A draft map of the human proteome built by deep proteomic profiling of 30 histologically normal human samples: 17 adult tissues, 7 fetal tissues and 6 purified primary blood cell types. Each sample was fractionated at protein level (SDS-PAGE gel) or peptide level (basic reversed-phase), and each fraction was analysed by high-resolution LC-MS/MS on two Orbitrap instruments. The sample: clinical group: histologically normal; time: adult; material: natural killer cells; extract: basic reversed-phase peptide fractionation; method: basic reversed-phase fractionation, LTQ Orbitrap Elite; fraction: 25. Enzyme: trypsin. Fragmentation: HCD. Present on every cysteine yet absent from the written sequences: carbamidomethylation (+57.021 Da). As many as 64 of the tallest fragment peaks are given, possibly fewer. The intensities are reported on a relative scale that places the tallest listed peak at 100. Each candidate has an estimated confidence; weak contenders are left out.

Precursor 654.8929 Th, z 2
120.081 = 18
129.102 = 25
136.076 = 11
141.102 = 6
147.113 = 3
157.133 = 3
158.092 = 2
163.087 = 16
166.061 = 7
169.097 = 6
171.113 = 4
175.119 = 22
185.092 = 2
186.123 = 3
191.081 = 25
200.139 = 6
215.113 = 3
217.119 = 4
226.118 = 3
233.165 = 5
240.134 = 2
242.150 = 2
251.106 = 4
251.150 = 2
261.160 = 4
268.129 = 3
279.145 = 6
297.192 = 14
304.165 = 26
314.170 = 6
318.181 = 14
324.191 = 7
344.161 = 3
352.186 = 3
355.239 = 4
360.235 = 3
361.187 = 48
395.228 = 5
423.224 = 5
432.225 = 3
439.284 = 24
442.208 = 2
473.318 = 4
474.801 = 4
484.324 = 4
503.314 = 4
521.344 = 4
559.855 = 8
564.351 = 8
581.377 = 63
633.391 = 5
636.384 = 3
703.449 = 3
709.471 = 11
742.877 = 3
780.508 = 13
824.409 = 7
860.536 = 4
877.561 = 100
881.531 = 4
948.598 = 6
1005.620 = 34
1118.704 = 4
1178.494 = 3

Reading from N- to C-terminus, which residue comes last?
That is arginine (R).

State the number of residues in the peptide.
12 residues.

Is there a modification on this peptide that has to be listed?
Yes, the following: carbamylation on the N-terminus.

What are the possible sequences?
(carb)-FLGAPAKPPLVR, 0.99

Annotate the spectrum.
y8 877.561; y5 581.377; b3 361.187; y10 1005.620; b2 304.165; b1 191.081; y8²⁺ 439.284; y1 175.119; immonium F 120.081; a1 163.087; int. PAK 297.192; y7 780.508; y6 709.471; y5-NH3 564.351; y11²⁺ 559.855; int. AK 200.139; int. AP 169.097; y9 948.598; int. AP-CO 141.102; y10²⁺ 503.314; y4 484.324; y11 1118.704; int. LG 171.113; y6²⁺ 355.239; y9²⁺ 474.801; y8-NH3 860.536; b4 432.225; int. GAP 226.118; y1-NH3 158.092; int. LGA 242.150; int. APA 240.134

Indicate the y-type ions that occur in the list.
y1, y4, y5, y6, y7, y8, y9, y10 and y11.

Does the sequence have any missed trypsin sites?
None.

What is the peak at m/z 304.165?
The peak at m/z 304.165 is assigned to b2, which represents the first 2 residues (FL), charge 1+.

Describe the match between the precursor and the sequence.
Compared with the calculated m/z (654.8930), the error amounts to -0.1 ppm.